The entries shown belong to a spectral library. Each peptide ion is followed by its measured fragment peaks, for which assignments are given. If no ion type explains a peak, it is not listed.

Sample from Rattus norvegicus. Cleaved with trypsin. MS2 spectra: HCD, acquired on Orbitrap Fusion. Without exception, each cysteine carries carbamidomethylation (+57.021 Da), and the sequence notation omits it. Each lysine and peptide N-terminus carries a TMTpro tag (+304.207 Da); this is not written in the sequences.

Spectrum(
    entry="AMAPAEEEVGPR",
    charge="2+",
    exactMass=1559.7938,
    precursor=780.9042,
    mz=[158.092,175.119,255.145,272.172,298.140,305.214,312.167,329.193,348.256,376.251,427.182,428.261,507.292,556.224,557.303,578.329,655.294,686.347,875.463,983.478,1004.505,1054.517,1133.547,1134.545,1185.556],
    intensity=[14,44,34,15,31,68,37,23,37,100,24,88,77,33,35,99,13,33,11,43,15,12,11,16,17],
    annotation=["y(1)-17","y(1)","y(2)-17","y(2)","internal PAE","intact tag","y(3)-17","y(3)","a(1)","b(1)","internal PAEE","y(4)","b(2)","internal PAEEE","y(5)","b(3)","internal PAEEEV","y(6)","b(6)","y(9)","b(7)","y(10)","b(8)","b(8) M+1","y(11)"]
)
P(correct): 99%

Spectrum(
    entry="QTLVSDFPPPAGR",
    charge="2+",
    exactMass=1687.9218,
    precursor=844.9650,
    mz=[120.081,158.092,175.119,226.118,232.140,305.214,400.230,405.278,433.273,480.256,497.283,534.320,577.309,594.335,629.395,647.404,724.377,741.404,746.473,856.430,943.463,948.531,1042.530,1095.601,1155.611,1192.652,1256.660],
    intensity=[7,5,21,4,5,32,9,7,33,9,15,10,15,36,4,14,6,100,16,5,8,31,6,8,6,6,12],
    annotation=["imm F","y(1)-17","y(1)","internal PAG","y(2)","intact tag","y(4)","a(1)","b(1)","y(5)-17","y(5)","b(2)","y(6)-17","y(6)","b(3)-18","b(3)","y(7)-17","y(7)","b(4)","y(8)","y(9)","b(6)","y(10)","b(7)","y(11)","b(8)","y(12)"]
)
P(correct): 99%

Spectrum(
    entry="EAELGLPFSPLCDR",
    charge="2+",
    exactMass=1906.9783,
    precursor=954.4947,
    mz=[120.081,158.092,175.119,183.149,211.144,276.065,290.146,305.214,314.150,332.160,371.175,406.262,433.150,434.257,450.177,477.299,486.201,505.294,542.297,606.342,634.337,643.287,660.313,719.426,730.319,747.345,747.421,804.442,889.532,894.413,917.526,974.440,991.466,1104.550,1161.572,1274.656,1403.699,1474.735],
    intensity=[9,10,100,8,9,8,11,29,10,21,12,23,23,87,11,10,18,36,7,18,77,33,39,9,11,21,37,98,23,6,65,19,97,13,42,41,13,39],
    annotation=["imm F","y(1)-17","y(1)","internal LP-28","internal LP","internal CD","y(2)","intact tag","internal PFS-18","internal PFS","internal PLC","a(1)","y(3)-17","b(1)","y(3)","a(2)","internal PLCD","b(2)","internal PFSPL","a(3)","b(3)","y(5)-17","y(5)","a(4)","y(6)-17","y(6)","b(4)","b(5)","a(6)","y(7)","b(6)","y(8)-17","y(8)","y(9)","y(10)","y(11)","y(12)","y(13)"]
)
P(correct): 99%

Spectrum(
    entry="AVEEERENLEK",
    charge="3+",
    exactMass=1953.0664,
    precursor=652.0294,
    mz=[305.214,348.257,376.252,451.320,475.320,546.820,563.334,580.363,604.363,611.341,687.863,693.446,705.409,733.405,752.384,752.885,862.449,936.530,1001.522],
    intensity=[57,27,100,38,30,12,27,22,33,40,11,9,8,32,8,9,18,8,12],
    annotation=["intact tag","a(1)","b(1)","y(1)","b(2)","y(6)^2+","y(2)-17","y(2)","b(3)","y(7)^2+","b(9)^2+","y(3)","a(4)","b(4)","b(10)^2+","b(10)^2+ M+1","b(5)","y(5)","b(6)-17"]
)
P(correct): 99%